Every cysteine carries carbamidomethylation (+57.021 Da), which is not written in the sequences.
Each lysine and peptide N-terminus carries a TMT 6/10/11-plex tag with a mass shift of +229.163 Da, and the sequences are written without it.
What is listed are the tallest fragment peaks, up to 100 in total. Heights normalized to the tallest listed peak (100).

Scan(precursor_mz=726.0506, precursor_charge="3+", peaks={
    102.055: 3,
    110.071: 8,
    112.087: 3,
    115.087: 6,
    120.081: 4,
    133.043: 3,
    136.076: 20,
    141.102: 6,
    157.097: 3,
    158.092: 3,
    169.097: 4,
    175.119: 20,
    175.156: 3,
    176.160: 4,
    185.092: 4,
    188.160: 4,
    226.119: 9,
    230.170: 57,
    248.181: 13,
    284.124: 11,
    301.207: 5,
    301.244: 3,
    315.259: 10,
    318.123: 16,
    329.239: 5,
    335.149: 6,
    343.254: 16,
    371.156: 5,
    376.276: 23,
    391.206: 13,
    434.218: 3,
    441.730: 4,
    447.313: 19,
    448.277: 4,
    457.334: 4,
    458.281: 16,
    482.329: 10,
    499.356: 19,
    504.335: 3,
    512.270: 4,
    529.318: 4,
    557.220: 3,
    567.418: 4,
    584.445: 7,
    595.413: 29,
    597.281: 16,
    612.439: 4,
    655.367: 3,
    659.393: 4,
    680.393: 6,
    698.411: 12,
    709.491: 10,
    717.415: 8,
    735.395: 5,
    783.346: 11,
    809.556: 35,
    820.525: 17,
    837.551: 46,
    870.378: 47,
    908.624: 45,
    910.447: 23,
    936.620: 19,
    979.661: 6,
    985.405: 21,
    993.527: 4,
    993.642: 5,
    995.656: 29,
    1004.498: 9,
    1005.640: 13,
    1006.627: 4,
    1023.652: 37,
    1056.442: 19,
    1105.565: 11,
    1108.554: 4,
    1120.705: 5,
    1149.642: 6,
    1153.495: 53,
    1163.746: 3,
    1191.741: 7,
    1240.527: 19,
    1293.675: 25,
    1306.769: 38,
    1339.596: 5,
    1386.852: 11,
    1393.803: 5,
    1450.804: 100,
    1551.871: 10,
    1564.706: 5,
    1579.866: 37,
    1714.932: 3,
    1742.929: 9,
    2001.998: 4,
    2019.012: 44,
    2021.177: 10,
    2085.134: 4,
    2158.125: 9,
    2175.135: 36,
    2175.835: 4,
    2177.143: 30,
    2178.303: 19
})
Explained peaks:
175.119  y1 +R
335.149  y2 +C
434.218  y3 +V
597.281  y4 +Y
783.346  y6 +GE
870.378  y7 +S
985.405  y8 +D
1056.442  y9 +A
1153.495  y10 +P
1240.527  y11 +S
1339.596  y12 +V
1564.706  y14 +PQ
343.254  b1 +L
499.356  b2 +R
612.439  b3 +L
709.491  b4 +P
837.551  b5 +Q
936.620  b6 +V
1023.652  b7 +S
1120.705  b8 +P
1191.741  b9 +A
1306.769  b10 +D
1393.803  b11 +S
1579.866  b13 +GE
1742.929  b14 +Y
158.092  y1-NH3
318.123  y2-NH3
482.329  b2-NH3
595.413  b3-NH3
820.525  b5-NH3
1005.640  b7-H2O
1006.627  b7-NH3
315.259  a1
584.445  a3
809.556  a5
908.624  a6
995.656  a7
1163.746  a9
1551.871  a13
1714.932  a14
141.102  int PA-CO
157.097  int SP-CO
169.097  int PA
185.092  int SP
226.119  int PQ
284.124  int PAD
371.156  int SPAD
557.220  int PADSGE
102.055  E immonium
112.087  R-NH3 immonium
133.043  C(cam) immonium
136.076  Y immonium
230.170  cleaved tag
Top hit: LRLPQVSPADSGEYVCR
Chance of being right: 0.99
Calculated mass: 2175.1309 Da
Share of listed intensity explained: 60%
Backbone bonds with an ion: 15 of 16
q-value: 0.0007
From protein: Basement membrane-specific heparan sulfate proteoglycan core protein (HSPG2, P98160)
Observed mass: 2175.130 Da
Order not fixed by the main ion series: G12-E13

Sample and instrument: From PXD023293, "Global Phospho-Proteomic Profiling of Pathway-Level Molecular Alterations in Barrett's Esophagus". Sample origin: Homo sapiens. Sample details: material: esophageal biopsy; multiplexed: Barrett's esophagus, paired adjacent normal and non-Barrett's control biopsies. Protease: trypsin. Tandem mass spectra were obtained on Q Exactive HF-X. These are deconvoluted peaks, so an ion of higher charge, the precursor included, can appear at its 1+ m/z.